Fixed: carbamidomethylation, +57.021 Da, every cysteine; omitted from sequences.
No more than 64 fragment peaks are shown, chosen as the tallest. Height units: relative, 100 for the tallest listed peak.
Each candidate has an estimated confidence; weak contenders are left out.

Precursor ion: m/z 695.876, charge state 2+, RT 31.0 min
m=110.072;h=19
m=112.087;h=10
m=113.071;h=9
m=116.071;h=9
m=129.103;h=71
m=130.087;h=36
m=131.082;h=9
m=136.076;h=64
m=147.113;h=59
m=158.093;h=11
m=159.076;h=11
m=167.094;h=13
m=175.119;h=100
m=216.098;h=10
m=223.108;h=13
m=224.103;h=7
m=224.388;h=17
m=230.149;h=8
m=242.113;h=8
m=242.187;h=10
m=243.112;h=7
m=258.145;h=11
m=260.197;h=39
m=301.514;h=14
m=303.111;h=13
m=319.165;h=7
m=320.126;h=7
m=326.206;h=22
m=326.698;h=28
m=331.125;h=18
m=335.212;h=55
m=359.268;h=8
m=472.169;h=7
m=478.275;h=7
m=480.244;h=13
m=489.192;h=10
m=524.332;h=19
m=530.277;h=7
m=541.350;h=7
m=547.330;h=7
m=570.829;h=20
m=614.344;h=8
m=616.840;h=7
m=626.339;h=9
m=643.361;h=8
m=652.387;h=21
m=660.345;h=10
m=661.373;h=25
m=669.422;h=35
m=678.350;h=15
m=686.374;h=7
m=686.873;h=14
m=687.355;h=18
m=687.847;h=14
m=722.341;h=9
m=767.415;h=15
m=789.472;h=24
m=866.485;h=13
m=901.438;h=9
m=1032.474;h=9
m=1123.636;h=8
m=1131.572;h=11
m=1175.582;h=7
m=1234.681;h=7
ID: ASTNDLKNGMVLK
Assignment confidence: 99%
Modified residues: none
Elemental formula: C58H103N17O20S
Bonds covered: 10 of 12
Protein match: Elongation factor P (efp, A0ABY6I264)
Residues: 2-14
Precursor neutral mass: 1389.737 Da
Residues the ladder does not order: T3-D5
What each peak is: 147.113 -> y1, 260.197 -> y2, 359.268 -> y3, 547.330 -> y5, 661.373 -> y6, 789.472 -> y7, 616.840 -> y11++, 660.345 -> y12++, 159.076 -> b2, 489.192 -> b5, 901.438 -> b9, 1032.474 -> b10, 129.103 -> y1-H2O, 130.087 -> y1-NH3, 242.187 -> y2-H2O, 242.113 -> b3-H2O, 472.169 -> b5-NH3, 131.082 -> a2, 686.873 -> precursor-H2O++, 687.355 -> precursor-NH3++, 303.111 -> internal NGM, 331.125 -> internal TND

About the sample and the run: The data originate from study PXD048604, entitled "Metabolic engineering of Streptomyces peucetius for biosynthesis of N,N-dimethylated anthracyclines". Sampled organism(s): Streptomyces peucetius subsp. caesius. Enzyme used for proteolysis: trypsin. MS2 spectra: HCD, acquired on Q Exactive HF.